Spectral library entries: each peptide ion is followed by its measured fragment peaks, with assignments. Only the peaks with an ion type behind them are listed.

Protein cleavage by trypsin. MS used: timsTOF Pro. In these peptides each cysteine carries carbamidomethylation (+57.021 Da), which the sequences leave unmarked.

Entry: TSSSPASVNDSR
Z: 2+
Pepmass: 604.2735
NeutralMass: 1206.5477
peak_mz: [258.11,262.15,329.14,345.13,423.20,458.21,466.72,474.19,491.21,513.22,531.23,573.25,590.28,600.25,677.31,748.35,828.38,845.40,932.43,1019.46]
intensity: [99,184,31,72,321,50,31,60,119,66,42,25,177,28,379,380,29,999,278,234]
assignment: ["b3-H2O","y2","int. VND","b4-H2O","y8 2+","y9-NH3 2+","y9 2+","y4-NH3","y4","b6-H2O","b6","y5-NH3","y5","b7-H2O","y6","y7","y8-NH3","y8","y9","y10"]
Match confidence: 99%

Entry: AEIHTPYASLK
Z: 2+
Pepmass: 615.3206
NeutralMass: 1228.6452
peak_mz: [260.19,314.17,451.23,506.29,552.27,570.81,581.32,606.32,660.36,678.37,779.43,812.38,865.41,883.42,916.48]
intensity: [316,258,619,424,239,194,177,177,261,999,819,160,282,177,446]
assignment: ["y2","b3","b4","y9-H2O 2+","b5","y10-H2O 2+","y5","parent-H2O 2+","y6-H2O","y6","y7","b7","b8-H2O","b8","y8"]
Match confidence: 99%

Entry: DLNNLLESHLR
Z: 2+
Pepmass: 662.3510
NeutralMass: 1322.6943
peak_mz: [229.12,288.20,342.17,343.16,425.26,434.25,512.29,539.78,542.29,548.30,553.25,570.28,623.32,641.33,653.34,653.83,754.41,867.49,868.50,881.42,981.54,1095.59]
intensity: [46,88,66,77,68,54,271,145,57,44,131,161,67,438,54,51,999,189,194,48,94,84]
assignment: ["b2","y2","int. LNN","b3","y3","y7 2+","y4","y9-NH3 2+","a5","y9 2+","b5-NH3","b5","y5-H2O","y5","parent-H2O 2+","parent-NH3 2+","y6","y7","y7 iso1","b8-H2O","y8","y9"]
Match confidence: 99%

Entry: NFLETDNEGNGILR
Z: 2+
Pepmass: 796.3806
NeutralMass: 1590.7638
peak_mz: [234.12,243.13,245.09,262.11,347.20,357.19,375.20,390.20,458.30,476.24,504.24,587.27,605.28,629.37,656.82,665.82,702.30,720.31,739.36,758.41,787.37,834.35,855.42,872.45,873.45,963.39,987.47,1071.50,1088.52,1199.56,1217.56,1330.65,1331.65]
intensity: [150,67,54,311,97,102,746,76,169,105,362,93,119,795,165,50,93,55,52,237,220,54,68,236,238,140,500,98,999,100,877,182,205]
assignment: ["a2","int. LE","b2-NH3","b2","a3","b3-H2O","b3","int. FLE","y4","a4","b4","b5-H2O","b5","y6","y12-H2O 2+","y12 2+","b6-H2O","b6","y13 2+","y7","parent-H2O 2+","b7","y8-NH3","y8","y8 iso1","b8","y9","y10-NH3","y10","y11-H2O","y11","y12","y12 iso1"]
Match confidence: 90%
Also possible: NFIETDNEGNGILR, 5%